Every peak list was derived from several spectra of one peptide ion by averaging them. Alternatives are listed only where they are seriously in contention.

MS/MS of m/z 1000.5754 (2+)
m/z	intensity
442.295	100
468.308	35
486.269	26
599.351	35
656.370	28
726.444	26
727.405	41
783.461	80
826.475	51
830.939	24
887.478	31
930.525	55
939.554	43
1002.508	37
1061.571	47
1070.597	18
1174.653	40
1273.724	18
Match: ILLQMGAVLMFGGQVPVVK 99%
Formula: C93H158N22O22S2; Calculated mass: 1999.1362 Da; Intensity explained: 95%; Cleavages seen: 12 of 18; Order not fixed by the main ion series: G13-V15, P16-K19
Fragment ions:
442.295 → y4
468.308 → b4
486.269 → int(LLQM)
599.351 → b5
656.370 → b6
726.444 → y7
727.405 → b7
783.461 → y8
826.475 → b8
830.939 → y16^2
887.478 → y17^2
930.525 → y9
939.554 → b9
1061.571 → y10
1070.597 → b10
1174.653 → y11
1273.724 → y12

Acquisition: The analysed material came from Zea mays. Fragmentation mode: CID.